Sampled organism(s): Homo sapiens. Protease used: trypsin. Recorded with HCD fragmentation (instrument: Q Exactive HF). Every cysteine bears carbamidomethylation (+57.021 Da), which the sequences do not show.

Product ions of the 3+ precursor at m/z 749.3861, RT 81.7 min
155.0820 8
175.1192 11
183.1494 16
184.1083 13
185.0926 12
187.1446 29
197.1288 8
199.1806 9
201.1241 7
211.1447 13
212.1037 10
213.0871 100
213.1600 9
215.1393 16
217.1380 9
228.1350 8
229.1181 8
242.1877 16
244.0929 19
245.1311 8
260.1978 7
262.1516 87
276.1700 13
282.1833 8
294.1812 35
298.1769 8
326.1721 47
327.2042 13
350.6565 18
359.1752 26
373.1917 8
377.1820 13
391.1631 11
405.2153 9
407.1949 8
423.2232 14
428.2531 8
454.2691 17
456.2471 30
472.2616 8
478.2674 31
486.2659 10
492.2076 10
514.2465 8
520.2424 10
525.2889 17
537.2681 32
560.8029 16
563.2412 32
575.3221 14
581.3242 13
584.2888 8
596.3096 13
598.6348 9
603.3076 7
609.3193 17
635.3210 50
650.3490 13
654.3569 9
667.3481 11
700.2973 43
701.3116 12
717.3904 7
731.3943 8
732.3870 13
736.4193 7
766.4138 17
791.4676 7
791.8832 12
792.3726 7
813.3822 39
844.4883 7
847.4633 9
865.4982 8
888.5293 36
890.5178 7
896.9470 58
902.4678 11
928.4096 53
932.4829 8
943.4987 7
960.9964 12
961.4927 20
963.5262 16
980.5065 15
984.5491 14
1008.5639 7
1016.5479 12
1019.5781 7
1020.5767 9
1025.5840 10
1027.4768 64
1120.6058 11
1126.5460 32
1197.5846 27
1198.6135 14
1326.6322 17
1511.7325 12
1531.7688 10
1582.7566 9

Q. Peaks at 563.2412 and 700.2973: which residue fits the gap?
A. Delta = 137.0561; match: histidine (H) (residue mass 137.0589).

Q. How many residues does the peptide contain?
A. 21 residues.

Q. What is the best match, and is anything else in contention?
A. PDIKPLAGQEAVVDLHADDSR
Confidence in the match: 0.99

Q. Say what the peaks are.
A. {"175.1192": "y1", "183.1494": "internal-PL-CO", "185.0926": "a2", "201.1241": "internal-DI-CO", "211.1447": "internal-PL", "213.0871": "b2", "229.1181": "internal-DI", "242.1877": "internal-IK", "262.1516": "y2", "282.1833": "internal-PLA", "298.1769": "a3", "326.1721": "b3", "350.6565": "y6++", "377.1820": "y3", "407.1949": "y7++", "454.2691": "b4", "492.2076": "y4", "514.2465": "y9++", "525.2889": "b10++", "560.8029": "b11++", "563.2412": "y5", "596.3096": "internal-PLAGQE", "700.2973": "y6", "717.3904": "b14++", "791.8832": "y15++", "813.3822": "y7", "896.9470": "y17++", "928.4096": "y8", "960.9964": "y18++", "961.4927": "y18++ M+1", "1027.4768": "y9", "1120.6058": "b11", "1126.5460": "y10", "1197.5846": "y11", "1326.6322": "y12", "1511.7325": "y14", "1582.7566": "y15"}

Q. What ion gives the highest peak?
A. At m/z 213.0871: b2, corresponding to the first 2 residues (PD), charge 1+.

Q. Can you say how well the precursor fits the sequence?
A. The expected m/z is 749.3852, making the error +1.2 ppm.

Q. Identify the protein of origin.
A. Apoptotic chromatin condensation inducer in the nucleus (ACIN1, Q9UKV3), residues 876 to 896.